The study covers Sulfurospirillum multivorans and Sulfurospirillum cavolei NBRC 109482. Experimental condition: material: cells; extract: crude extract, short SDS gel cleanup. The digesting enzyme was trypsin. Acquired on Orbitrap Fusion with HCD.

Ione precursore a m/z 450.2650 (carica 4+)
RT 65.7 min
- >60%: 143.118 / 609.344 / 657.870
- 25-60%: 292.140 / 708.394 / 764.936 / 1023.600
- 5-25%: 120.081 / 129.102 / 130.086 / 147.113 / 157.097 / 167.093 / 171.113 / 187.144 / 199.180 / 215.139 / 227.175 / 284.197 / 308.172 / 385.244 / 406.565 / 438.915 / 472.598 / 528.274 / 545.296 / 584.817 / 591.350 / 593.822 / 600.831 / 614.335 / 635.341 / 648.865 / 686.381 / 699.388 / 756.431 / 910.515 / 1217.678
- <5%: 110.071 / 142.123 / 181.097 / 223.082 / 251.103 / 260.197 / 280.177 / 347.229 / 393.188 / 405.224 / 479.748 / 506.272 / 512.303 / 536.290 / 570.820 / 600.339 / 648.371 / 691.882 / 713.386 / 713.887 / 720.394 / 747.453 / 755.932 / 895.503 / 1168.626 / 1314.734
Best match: VGLITPH(cam)LYRPFSIK, 90%
Modified residues: carbamidomethylation on H7
Calculated mass: 1797.0301 Da
Precursor error: +0.4 ppm
Share of listed intensity explained: 87%
Cleavages seen: 12 of 14
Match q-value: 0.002
Measured neutral mass: 1797.031 Da
Order not shown by the fragments: V1-G2, P11-F12
Peak identities: y1 at 147.113 | y2 at 260.197 | y3 at 347.229 | y5 at 591.350 | y6 at 747.453 | y7 at 910.515 | y8 at 1023.600 | y8^2 at 512.303 | y9 at 1217.678 | y9^2 at 609.344 | y9^3 at 406.565 | y10 at 1314.734 | y10^2 at 657.870 | y10^3 at 438.915 | y11^2 at 708.394 | y11^3 at 472.598 | y12^2 at 764.936 | b2 at 157.097 | y1-17 at 130.086 | y9-18^2 at 600.339 | y9-17^2 at 600.831 | y10-18^2 at 648.865 | y11-18^2 at 699.388 | y12-18^2 at 755.932 | a2 at 129.102 | int(GL-28) at 143.118 | int(GL) at 171.113 | int(IT-28) at 187.144 | int(LI-28) at 199.180 | int(IT) at 215.139 | int(LI) at 227.175 | int(H(cam)L-28) at 280.177 | int(GLI) at 284.197 | int(PH(cam)) at 292.140 | int(H(cam)L) at 308.172 | int(GLIT) at 385.244 | int(TPH(cam)) at 393.188 | int(PH(cam)L) at 405.224 | int(ITPH(cam)) at 506.272 | immonium H at 110.071 | immonium F at 120.081 | y12-18^2+i at 756.431